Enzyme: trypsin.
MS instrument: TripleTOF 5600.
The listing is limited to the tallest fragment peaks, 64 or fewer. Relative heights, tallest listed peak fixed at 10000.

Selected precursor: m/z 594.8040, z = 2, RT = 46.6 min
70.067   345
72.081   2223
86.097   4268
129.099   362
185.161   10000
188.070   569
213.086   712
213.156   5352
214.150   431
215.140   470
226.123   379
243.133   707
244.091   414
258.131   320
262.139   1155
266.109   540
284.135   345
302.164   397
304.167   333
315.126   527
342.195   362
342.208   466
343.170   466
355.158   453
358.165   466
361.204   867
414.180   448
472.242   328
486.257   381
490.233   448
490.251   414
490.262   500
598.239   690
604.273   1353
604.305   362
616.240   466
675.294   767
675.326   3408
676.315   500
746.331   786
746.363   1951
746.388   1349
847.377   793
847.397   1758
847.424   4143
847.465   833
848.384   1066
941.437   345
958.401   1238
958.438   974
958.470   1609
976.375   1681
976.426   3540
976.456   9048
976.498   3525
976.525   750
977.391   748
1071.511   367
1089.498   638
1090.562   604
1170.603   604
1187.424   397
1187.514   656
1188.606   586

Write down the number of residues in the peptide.
11 residues.

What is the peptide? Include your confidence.
#1 VIETAANEVDK [0.99]

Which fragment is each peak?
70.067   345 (?)
72.081   2223 (imm V)
86.097   4268 (imm L/I)
129.099   362 (y1-18)
185.161   10000 (a2)
188.070   569 (?)
213.086   712 (?)
213.156   5352 (b2)
214.150   431 (?)
215.140   470 (int(IE-28))
226.123   379 (?)
243.133   707 (int(IE))
244.091   414 (int(NE))
258.131   320 (?)
262.139   1155 (y2)
266.109   540 (?)
284.135   345 (?)
302.164   397 (?)
304.167   333 (?)
315.126   527 (int(ANE))
342.195   362 (?)
342.208   466 (b3)
343.170   466 (?)
355.158   453 (?)
358.165   466 (int(TAAN))
361.204   867 (y3)
414.180   448 (?)
472.242   328 (y4-18)
486.257   381 (?)
490.233   448 (?)
490.251   414 (y4)
490.262   500 (?)
598.239   690 (?)
604.273   1353 (?)
604.305   362 (y5)
616.240   466 (?)
675.294   767 (?)
675.326   3408 (y6)
676.315   500 (?)
746.331   786 (?)
746.363   1951 (y7)
746.388   1349 (?)
847.377   793 (?)
847.397   1758 (?)
847.424   4143 (y8)
847.465   833 (?)
848.384   1066 (?)
941.437   345 (?)
958.401   1238 (?)
958.438   974 (y9-18)
958.470   1609 (?)
976.375   1681 (?)
976.426   3540 (?)
976.456   9048 (y9)
976.498   3525 (?)
976.525   750 (?)
977.391   748 (?)
1071.511   367 (y10-18)
1089.498   638 (?)
1090.562   604 (?)
1170.603   604 (?)
1187.424   397 (?)
1187.514   656 (?)
1188.606   586 (precursor)

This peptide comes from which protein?
Probable manganese-dependent inorganic pyrophosphatase (Lreu_0785, A5VJM5, Limosilactobacillus reuteri), residues 60 to 70.

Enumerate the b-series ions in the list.
b2 and b3.

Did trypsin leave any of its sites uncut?
None were missed.

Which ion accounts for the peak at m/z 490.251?
The peak at m/z 490.251 is y4: the last 4 residues (EVDK), charge 1+.